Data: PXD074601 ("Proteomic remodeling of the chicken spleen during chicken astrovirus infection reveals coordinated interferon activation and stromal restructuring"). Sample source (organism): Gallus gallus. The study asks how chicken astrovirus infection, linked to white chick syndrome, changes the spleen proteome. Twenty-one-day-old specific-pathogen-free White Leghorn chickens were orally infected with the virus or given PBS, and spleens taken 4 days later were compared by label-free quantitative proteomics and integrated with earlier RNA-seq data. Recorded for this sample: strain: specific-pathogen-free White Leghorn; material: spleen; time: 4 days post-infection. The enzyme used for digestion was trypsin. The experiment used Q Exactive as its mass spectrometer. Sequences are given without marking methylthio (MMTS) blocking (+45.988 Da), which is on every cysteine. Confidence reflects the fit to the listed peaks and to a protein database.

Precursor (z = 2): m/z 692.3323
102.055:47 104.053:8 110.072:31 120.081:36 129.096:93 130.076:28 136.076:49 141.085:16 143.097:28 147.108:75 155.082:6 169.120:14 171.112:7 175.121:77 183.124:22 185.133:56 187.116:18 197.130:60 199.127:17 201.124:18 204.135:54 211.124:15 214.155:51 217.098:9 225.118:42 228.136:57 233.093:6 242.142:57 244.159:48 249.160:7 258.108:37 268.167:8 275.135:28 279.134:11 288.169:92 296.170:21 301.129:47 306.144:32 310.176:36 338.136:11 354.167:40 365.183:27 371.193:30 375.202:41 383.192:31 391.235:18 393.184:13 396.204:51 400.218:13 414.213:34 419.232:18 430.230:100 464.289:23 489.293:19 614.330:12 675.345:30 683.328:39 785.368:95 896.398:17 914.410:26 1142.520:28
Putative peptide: QLEVEPEEPEGK
Estimated probability: 0.98
Molecular formula: C59H94N14O24; Calculated monoisotopic mass: 1382.6565 Da; Precursor error: -4.7 ppm; Matched intensity: 26%; Backbone bonds with an ion: 6 of 11; Species: Gallus gallus
Annotation: [(204.14, "y2"), (430.23, "y4"), (785.37, "y7"), (393.18, "y7^2+"), (914.41, "y8"), (1142.52, "y10"), (371.19, "b3"), (896.40, "y8-H2O"), (354.17, "b3-NH3"), (214.16, "a2"), (683.33, "p-H2O^2+"), (102.06, "E immonium")]